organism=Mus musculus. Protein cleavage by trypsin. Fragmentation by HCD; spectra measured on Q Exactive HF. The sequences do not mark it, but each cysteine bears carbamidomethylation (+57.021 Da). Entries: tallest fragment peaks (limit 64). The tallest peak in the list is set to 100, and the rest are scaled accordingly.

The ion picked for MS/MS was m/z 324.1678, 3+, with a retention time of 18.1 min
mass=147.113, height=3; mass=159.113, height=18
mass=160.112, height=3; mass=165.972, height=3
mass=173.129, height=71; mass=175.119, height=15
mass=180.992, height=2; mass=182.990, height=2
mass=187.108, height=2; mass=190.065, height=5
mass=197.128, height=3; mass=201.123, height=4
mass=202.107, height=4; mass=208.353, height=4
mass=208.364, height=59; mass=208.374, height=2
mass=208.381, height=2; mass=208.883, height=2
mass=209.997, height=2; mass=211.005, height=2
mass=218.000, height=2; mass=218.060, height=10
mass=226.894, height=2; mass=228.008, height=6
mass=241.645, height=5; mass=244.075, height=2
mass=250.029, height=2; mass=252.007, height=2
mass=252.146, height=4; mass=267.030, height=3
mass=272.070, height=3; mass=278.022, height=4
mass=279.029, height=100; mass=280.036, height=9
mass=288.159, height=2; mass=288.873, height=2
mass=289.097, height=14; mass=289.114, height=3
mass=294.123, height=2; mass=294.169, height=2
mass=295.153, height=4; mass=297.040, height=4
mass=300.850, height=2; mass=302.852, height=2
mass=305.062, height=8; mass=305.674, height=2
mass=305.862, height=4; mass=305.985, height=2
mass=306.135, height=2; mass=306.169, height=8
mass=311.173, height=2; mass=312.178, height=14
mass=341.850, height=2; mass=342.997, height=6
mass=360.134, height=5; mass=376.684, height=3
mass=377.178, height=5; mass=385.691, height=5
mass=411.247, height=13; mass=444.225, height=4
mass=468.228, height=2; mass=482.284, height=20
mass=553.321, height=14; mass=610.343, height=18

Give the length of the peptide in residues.
It has 9 residues.

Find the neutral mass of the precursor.
That works out to 969.482 Da: (m/z − 1.00728) × 3.

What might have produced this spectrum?
SICGAAVHR, confident

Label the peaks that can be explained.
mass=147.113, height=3 unknown; mass=159.113, height=18 unknown
mass=160.112, height=3 unknown; mass=165.972, height=3 unknown
mass=173.129, height=71 a2; mass=175.119, height=15 y1
mass=180.992, height=2 unknown; mass=182.990, height=2 unknown
mass=187.108, height=2 unknown; mass=190.065, height=5 unknown
mass=197.128, height=3 unknown; mass=201.123, height=4 b2
mass=202.107, height=4 unknown; mass=208.353, height=4 unknown
mass=208.364, height=59 unknown; mass=208.374, height=2 unknown
mass=208.381, height=2 unknown; mass=208.883, height=2 unknown
mass=209.997, height=2 unknown; mass=211.005, height=2 unknown
mass=218.000, height=2 unknown; mass=218.060, height=10 unknown
mass=226.894, height=2 unknown; mass=228.008, height=6 unknown
mass=241.645, height=5 y4^2+; mass=244.075, height=2 unknown
mass=250.029, height=2 unknown; mass=252.007, height=2 unknown
mass=252.146, height=4 unknown; mass=267.030, height=3 unknown
mass=272.070, height=3 unknown; mass=278.022, height=4 unknown
mass=279.029, height=100 unknown; mass=280.036, height=9 unknown
mass=288.159, height=2 unknown; mass=288.873, height=2 unknown
mass=289.097, height=14 int. CGA; mass=289.114, height=3 unknown
mass=294.123, height=2 unknown; mass=294.169, height=2 y2-H2O
mass=295.153, height=4 y2-NH3; mass=297.040, height=4 unknown
mass=300.850, height=2 unknown; mass=302.852, height=2 unknown
mass=305.062, height=8 unknown; mass=305.674, height=2 y6^2+
mass=305.862, height=4 unknown; mass=305.985, height=2 unknown
mass=306.135, height=2 unknown; mass=306.169, height=8 unknown
mass=311.173, height=2 unknown; mass=312.178, height=14 y2
mass=341.850, height=2 unknown; mass=342.997, height=6 unknown
mass=360.134, height=5 int. CGAA; mass=376.684, height=3 unknown
mass=377.178, height=5 y7-NH3^2+; mass=385.691, height=5 y7^2+
mass=411.247, height=13 y3; mass=444.225, height=4 unknown
mass=468.228, height=2 unknown; mass=482.284, height=20 y4
mass=553.321, height=14 y5; mass=610.343, height=18 y6

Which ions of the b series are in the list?
b2.

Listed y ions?
y1, y2, y3, y4, y5, y6 and y7.

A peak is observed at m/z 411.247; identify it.
m/z 411.247 is assigned as y3, that is, the last 3 residues (VHR), charge 1+.

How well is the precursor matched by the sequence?
Against the calculated m/z of 324.1678, the error is +0.1 ppm.